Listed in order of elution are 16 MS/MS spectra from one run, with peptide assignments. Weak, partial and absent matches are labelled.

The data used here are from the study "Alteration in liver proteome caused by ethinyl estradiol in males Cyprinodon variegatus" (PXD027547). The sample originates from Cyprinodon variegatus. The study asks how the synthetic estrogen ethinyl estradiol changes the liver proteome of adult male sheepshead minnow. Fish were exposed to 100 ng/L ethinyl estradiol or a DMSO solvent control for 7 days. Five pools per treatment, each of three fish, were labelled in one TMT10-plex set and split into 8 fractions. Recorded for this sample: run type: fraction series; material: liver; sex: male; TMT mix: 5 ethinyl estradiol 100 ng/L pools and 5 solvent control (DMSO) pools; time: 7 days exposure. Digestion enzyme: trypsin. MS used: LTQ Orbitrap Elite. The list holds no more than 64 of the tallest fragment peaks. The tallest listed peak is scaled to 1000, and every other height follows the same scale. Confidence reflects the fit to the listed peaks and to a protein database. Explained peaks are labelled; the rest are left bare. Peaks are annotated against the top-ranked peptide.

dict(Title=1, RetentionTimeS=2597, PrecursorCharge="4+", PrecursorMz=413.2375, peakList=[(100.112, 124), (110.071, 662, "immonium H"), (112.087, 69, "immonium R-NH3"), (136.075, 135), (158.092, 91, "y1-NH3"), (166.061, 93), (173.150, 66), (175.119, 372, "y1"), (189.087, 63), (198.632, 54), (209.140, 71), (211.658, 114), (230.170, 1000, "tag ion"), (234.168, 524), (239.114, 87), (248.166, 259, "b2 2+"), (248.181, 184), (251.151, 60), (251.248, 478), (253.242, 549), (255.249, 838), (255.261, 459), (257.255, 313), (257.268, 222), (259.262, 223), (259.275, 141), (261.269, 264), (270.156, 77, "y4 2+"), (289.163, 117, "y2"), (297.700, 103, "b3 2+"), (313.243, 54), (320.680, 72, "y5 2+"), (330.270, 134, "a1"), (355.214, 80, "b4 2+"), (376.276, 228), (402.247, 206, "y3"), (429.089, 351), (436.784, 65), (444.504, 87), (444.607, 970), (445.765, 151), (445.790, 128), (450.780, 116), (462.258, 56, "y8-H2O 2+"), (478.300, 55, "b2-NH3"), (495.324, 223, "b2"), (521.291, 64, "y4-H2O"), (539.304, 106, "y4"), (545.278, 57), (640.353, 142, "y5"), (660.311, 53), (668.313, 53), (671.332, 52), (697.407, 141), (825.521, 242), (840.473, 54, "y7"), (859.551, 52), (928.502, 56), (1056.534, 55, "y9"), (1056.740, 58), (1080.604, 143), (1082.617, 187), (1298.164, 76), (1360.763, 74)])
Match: [TMT6plex]-KHVDTSLTHINR
Match confidence: 55%
Alternative assignments: K[TMT6plex]HVDTSLTHINR [40%]
The site of the modification is ambiguous.
Protein's organism: Cyprinodon variegatus
Precursor neutral mass: 1648.921 Da

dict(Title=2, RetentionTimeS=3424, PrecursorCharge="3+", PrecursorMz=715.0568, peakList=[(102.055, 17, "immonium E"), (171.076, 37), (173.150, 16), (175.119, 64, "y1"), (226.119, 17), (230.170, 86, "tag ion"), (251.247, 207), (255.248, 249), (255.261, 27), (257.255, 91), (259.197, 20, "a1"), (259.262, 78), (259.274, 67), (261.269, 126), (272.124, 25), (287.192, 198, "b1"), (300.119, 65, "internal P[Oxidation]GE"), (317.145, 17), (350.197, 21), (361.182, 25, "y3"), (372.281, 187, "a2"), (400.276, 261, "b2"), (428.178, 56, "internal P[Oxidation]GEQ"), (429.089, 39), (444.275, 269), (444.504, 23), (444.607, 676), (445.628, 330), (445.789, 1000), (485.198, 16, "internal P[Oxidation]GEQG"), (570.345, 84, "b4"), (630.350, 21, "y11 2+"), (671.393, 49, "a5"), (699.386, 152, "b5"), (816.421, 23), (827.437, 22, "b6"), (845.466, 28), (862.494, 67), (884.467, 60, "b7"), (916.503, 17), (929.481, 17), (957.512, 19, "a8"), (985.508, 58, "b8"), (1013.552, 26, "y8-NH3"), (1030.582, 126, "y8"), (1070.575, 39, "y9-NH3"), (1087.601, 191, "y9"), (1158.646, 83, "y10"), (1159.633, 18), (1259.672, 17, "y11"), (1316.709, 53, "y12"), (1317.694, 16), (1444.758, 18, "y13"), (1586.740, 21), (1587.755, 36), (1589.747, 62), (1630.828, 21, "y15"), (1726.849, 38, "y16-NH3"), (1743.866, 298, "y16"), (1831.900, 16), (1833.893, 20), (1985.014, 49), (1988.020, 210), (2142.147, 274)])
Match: [TMT6plex]-GIP[Oxidation]GEQGTAGP[Oxidation]AGAK[TMT6plex]GER
Match confidence: 75%
Alternative assignments: another sequence or form [25%]
Precursor neutral mass: 2142.149 Da

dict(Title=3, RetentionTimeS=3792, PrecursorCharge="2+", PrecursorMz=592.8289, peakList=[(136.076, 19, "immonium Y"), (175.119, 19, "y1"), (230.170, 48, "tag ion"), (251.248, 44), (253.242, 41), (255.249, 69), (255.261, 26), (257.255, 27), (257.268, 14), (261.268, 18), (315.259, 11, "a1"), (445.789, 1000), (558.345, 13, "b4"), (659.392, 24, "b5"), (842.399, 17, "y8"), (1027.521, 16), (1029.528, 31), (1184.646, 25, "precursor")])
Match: [TMT6plex]-IGSATYSTR
Match confidence: 90%
Explained intensity: 12%
Protein's organism: Cyprinodon variegatus
Precursor neutral mass: 1183.643 Da

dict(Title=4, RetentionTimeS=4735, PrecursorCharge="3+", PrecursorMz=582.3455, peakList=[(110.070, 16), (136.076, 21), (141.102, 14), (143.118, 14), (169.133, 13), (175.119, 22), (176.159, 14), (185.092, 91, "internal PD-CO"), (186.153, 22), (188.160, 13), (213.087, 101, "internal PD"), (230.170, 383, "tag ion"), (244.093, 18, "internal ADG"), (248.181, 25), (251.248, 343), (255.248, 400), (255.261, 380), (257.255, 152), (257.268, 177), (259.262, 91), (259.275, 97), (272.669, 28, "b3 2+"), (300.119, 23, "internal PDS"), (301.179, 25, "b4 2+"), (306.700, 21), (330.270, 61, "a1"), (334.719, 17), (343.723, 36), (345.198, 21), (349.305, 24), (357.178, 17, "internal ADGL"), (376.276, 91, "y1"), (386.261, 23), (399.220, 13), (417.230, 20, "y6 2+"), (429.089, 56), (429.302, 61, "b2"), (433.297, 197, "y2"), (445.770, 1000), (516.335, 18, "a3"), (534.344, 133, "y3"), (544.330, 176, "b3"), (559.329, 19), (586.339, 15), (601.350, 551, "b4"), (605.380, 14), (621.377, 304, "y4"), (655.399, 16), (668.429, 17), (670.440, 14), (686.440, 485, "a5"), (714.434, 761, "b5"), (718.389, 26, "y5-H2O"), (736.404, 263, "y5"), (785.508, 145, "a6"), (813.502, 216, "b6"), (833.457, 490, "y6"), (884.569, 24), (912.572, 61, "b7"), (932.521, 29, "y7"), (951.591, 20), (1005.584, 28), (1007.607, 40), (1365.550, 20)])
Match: K[TMT6plex]ADGLVVPDSTGK[TMT6plex]
Match confidence: 98%
Explained intensity: 59%
Precursor neutral mass: 1744.015 Da

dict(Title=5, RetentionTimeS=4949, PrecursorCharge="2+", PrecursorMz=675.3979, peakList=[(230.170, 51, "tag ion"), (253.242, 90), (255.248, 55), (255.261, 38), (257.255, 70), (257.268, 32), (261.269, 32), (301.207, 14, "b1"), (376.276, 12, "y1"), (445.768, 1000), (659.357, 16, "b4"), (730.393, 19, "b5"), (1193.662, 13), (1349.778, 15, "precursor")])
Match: [TMT6plex]-AQTEALMK[TMT6plex]
Match confidence: 85%
Alternative assignments: another sequence or form [15%]
Explained intensity: 9%
Precursor neutral mass: 1348.781 Da

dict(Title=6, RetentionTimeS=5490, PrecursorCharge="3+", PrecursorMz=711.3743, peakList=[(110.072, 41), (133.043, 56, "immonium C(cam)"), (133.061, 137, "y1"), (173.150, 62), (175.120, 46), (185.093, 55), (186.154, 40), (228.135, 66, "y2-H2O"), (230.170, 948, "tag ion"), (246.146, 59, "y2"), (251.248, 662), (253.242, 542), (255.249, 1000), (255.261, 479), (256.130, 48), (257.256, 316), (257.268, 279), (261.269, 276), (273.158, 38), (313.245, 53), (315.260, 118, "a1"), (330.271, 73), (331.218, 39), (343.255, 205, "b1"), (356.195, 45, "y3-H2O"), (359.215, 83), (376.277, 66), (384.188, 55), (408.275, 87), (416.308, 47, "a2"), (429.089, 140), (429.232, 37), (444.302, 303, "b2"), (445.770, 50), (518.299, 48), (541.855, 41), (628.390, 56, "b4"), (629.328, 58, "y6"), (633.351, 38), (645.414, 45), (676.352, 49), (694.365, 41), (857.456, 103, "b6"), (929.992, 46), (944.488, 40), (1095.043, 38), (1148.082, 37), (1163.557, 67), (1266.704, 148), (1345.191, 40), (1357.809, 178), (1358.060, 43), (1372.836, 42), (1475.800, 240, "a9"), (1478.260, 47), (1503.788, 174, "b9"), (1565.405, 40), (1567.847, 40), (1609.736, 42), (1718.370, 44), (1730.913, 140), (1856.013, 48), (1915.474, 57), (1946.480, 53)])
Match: [TMT6plex]-LTPSNDEC[Carbamidomethyl]K[TMT6plex]PSAQLN
Match confidence: 90%
Explained intensity: 30%
Protein's organism: Cyprinodon variegatus
Precursor neutral mass: 2131.101 Da

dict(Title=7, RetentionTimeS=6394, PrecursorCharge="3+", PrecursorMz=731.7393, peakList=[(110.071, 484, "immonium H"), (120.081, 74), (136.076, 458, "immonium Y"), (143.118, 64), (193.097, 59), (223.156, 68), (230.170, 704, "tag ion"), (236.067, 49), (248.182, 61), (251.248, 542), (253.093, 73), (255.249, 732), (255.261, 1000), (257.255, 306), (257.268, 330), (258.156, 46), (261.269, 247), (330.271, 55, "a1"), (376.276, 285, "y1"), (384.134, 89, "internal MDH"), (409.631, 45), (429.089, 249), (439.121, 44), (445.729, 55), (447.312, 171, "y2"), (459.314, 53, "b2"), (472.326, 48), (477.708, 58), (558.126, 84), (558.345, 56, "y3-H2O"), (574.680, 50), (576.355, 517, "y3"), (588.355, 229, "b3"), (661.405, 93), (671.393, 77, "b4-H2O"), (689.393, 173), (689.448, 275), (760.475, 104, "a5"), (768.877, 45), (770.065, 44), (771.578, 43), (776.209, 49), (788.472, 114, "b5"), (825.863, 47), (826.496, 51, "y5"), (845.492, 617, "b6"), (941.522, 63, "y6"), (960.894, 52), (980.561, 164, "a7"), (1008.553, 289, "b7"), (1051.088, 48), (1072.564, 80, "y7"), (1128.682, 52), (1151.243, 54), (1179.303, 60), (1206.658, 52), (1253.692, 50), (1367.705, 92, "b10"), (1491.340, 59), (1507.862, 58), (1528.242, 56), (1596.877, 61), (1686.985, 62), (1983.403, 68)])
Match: K[TMT6plex]TETVGYIMDHIEAK[TMT6plex]
Match confidence: 98%
Explained intensity: 45%
Protein's organism: Cyprinodon variegatus
Precursor neutral mass: 2192.196 Da

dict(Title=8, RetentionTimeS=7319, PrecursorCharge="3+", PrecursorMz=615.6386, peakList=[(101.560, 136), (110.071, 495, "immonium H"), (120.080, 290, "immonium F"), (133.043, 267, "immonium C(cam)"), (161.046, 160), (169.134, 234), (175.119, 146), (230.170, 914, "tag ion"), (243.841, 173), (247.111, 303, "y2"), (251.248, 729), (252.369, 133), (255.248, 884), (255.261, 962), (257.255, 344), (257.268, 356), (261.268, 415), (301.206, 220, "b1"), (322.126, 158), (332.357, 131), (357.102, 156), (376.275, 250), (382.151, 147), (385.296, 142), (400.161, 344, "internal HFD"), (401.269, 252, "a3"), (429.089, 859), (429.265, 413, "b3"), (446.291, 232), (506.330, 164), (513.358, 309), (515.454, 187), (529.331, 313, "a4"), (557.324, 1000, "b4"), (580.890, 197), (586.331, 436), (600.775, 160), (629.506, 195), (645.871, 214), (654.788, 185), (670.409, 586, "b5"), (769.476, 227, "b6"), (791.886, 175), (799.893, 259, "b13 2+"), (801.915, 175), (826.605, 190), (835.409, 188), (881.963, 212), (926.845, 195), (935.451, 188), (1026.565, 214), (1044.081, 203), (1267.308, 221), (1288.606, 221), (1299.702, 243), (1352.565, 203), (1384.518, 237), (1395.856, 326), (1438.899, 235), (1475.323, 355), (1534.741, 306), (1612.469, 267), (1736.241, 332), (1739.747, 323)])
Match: [TMT6plex]-AGAQIVGVNC[Carbamidomethyl]HFDPM
Match confidence: 70%
Alternative assignments: another sequence or form [30%]
Precursor neutral mass: 1843.894 Da

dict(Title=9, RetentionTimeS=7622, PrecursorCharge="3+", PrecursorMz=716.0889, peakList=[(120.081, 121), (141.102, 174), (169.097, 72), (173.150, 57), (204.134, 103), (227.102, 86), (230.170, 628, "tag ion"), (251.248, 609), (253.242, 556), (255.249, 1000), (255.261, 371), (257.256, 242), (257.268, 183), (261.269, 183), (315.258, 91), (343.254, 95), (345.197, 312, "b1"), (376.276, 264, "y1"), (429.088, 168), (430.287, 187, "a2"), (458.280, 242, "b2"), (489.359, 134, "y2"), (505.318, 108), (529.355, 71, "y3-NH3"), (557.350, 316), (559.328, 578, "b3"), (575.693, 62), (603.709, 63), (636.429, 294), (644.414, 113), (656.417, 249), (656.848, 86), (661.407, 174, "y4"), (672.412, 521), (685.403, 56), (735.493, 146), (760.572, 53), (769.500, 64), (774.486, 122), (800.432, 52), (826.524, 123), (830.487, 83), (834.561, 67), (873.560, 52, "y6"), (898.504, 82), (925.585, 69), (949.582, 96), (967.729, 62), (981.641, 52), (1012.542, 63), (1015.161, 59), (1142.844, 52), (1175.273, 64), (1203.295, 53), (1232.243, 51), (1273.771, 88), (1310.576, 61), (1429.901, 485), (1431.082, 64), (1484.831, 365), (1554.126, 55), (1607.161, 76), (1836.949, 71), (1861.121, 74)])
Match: [TMT6plex]-DITAAC[Carbamidomethyl]RRVLVDGIK[TMT6plex] selected as M+1
Match confidence: 90%
Explained intensity: 23%
Protein's organism: Cyprinodon variegatus
Precursor neutral mass: 2145.245 Da (M+1 peak)

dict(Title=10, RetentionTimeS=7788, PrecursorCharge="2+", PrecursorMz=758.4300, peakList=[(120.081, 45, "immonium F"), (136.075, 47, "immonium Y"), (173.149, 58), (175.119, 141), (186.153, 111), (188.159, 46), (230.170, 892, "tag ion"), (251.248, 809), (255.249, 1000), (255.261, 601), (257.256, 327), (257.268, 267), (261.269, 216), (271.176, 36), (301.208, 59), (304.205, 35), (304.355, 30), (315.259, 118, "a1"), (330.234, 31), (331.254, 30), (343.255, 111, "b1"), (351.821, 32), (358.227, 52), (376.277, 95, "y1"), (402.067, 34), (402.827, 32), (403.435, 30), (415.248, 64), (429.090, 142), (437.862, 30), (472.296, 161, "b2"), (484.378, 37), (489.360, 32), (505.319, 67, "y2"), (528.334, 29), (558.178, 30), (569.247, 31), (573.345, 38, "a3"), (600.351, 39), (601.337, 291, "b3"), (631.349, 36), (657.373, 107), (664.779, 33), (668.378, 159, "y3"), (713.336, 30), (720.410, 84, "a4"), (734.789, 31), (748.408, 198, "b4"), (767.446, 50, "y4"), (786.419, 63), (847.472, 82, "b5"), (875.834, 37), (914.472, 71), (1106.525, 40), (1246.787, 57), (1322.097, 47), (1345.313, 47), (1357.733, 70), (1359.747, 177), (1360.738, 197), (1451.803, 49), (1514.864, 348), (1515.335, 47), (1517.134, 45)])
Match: [TMT6plex]-LEEFVYEK[TMT6plex] selected as M+1
Match confidence: 99%
Explained intensity: 29%
Protein's organism: Cyprinodon variegatus
Precursor neutral mass: 1514.845 Da (M+1 peak)

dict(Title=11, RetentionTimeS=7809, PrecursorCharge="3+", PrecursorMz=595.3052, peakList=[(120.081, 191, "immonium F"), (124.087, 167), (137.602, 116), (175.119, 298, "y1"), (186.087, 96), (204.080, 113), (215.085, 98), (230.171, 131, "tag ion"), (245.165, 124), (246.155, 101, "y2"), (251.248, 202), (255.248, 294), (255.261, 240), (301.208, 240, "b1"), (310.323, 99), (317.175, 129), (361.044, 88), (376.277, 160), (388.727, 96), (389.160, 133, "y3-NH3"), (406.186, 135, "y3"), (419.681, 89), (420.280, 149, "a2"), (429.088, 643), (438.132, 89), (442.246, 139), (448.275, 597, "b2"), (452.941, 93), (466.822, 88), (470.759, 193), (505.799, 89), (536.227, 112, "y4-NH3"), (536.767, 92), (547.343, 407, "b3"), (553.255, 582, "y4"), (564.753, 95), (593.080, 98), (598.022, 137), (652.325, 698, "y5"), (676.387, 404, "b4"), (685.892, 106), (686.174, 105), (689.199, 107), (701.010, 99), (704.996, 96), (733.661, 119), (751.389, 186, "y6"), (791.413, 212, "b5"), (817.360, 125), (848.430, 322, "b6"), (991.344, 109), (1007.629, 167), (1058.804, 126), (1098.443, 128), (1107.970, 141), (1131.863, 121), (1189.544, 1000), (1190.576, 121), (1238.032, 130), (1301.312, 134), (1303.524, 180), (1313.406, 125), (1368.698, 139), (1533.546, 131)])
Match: [TMT6plex]-AFVEN[Deamidated]GANVVFC[Carbamidomethyl]AR
Match confidence: 90%
Explained intensity: 40%
Precursor neutral mass: 1782.894 Da

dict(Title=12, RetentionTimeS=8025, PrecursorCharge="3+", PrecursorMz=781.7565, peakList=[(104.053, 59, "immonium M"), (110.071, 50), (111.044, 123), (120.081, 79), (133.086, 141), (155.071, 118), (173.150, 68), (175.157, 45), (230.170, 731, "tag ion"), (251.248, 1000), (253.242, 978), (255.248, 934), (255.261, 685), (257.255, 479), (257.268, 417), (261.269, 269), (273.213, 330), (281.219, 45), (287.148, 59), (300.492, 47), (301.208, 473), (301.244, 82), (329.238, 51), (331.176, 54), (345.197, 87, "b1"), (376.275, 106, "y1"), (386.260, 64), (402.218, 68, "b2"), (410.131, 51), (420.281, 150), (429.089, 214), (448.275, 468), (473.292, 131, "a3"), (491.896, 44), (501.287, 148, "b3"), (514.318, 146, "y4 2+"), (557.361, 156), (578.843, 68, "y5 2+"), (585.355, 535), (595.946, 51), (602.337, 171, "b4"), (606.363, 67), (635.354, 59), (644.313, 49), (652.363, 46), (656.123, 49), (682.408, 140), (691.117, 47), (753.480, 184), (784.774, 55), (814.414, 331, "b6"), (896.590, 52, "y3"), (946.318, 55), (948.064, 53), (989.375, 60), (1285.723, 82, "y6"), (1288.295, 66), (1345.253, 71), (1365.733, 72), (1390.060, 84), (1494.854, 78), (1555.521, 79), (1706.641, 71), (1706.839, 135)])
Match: [TMT6plex]-N[Deamidated]GVTPDMIEEMYK[TMT6plex]K[TMT6plex]
Match confidence: 90%
Explained intensity: 18%
Protein's organism: Cyprinodon variegatus
Precursor neutral mass: 2342.248 Da

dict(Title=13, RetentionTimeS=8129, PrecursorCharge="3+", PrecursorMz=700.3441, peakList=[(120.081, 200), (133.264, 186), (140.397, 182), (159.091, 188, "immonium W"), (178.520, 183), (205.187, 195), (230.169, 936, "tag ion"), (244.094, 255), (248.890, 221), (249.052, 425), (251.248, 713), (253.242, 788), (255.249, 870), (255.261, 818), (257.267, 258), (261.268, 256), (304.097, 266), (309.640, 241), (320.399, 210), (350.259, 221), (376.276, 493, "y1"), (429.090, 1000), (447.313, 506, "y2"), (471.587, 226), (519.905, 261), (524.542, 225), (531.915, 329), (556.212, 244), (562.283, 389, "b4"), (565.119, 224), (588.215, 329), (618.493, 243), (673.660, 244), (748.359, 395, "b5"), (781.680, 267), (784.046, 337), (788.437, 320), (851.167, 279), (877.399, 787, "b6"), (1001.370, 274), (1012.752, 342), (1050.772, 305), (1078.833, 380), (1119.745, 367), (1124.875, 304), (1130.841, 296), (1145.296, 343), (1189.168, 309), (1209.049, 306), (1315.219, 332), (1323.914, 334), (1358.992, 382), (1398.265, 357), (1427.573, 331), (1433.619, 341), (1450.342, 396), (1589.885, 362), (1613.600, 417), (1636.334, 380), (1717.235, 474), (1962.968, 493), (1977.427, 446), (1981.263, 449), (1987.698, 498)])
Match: [TMT6plex]-MSGGWELEMN[Deamidated]GTEAK[TMT6plex]
Match confidence: 65%
Alternative assignments: another sequence or form [35%]
Precursor neutral mass: 2098.010 Da

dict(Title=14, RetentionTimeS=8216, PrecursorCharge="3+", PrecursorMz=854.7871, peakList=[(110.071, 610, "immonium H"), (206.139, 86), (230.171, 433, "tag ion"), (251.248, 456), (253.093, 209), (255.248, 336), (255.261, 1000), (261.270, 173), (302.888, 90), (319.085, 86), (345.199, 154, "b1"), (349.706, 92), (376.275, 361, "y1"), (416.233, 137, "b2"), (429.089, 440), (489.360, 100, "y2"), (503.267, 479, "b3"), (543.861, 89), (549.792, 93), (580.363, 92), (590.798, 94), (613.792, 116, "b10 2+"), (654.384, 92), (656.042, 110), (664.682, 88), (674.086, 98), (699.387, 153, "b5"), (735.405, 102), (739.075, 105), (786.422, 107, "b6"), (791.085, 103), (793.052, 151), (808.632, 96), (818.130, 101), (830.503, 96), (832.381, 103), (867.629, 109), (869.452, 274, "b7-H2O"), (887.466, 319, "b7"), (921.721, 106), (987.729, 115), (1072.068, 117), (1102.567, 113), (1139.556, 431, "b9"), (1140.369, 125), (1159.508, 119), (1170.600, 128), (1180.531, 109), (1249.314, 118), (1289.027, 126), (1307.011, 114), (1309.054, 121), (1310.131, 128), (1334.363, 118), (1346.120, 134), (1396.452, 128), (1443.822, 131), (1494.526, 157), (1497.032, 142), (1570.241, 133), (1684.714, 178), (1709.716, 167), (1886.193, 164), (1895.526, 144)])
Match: [TMT6plex]-DASPVSTHDSSTN[Deamidated]GLINFLK[TMT6plex]
Match confidence: 75%
Alternative assignments: [TMT6plex]-DASPVSTHDSSTNGLIN[Deamidated]FLK[TMT6plex] [15%]
Protein's organism: Cyprinodon variegatus
Precursor neutral mass: 2561.339 Da

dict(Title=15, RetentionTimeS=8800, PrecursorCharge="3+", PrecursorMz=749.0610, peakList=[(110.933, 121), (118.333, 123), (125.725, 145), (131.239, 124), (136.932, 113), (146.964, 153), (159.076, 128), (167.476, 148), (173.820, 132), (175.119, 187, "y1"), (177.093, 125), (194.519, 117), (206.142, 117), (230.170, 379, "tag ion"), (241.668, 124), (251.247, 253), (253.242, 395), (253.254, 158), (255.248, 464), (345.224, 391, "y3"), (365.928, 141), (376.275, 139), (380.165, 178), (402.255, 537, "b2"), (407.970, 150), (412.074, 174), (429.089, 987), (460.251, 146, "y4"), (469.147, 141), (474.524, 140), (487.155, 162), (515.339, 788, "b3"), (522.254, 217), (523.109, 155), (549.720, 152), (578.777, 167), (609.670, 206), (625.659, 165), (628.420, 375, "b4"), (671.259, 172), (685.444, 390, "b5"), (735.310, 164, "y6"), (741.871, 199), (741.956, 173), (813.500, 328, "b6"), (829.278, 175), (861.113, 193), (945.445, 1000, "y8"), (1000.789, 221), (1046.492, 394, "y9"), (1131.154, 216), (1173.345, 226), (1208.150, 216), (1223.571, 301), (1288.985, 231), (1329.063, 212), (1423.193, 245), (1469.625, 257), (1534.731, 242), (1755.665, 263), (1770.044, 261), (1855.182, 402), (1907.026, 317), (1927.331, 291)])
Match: [TMT6plex]-ATLIGQLN[Deamidated]GTTPIC[Carbamidomethyl]DDIGR
Match confidence: 90%
Explained intensity: 32%
Protein's organism: Cyprinodon variegatus
Precursor neutral mass: 2244.161 Da

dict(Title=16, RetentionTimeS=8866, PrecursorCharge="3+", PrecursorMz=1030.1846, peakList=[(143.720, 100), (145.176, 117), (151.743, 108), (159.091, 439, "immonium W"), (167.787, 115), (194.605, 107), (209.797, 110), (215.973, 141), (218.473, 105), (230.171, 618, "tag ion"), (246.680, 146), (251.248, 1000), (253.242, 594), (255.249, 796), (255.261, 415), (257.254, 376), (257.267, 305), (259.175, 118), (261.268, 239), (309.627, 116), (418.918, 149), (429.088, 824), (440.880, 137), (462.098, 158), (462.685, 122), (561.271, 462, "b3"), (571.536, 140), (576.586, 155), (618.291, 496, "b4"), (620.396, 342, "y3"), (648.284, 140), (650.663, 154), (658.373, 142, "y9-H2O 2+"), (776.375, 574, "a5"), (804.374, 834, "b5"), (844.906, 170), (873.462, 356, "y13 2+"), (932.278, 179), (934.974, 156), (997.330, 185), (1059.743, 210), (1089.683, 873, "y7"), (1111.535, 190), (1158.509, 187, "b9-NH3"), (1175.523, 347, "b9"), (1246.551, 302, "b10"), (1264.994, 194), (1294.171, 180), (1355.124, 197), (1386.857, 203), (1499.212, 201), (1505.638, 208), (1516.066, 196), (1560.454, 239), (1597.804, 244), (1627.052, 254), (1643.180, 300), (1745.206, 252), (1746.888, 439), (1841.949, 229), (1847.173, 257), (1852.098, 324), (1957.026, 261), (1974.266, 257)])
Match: [TMT6plex]-SEN[Deamidated]GWWGAGAPPDAEEDVTIRPFK[TMT6plex]
Match confidence: 85%
Alternative assignments: another sequence or form [15%]
Explained intensity: 32%
Protein's organism: Cyprinodon variegatus
Precursor neutral mass: 3087.532 Da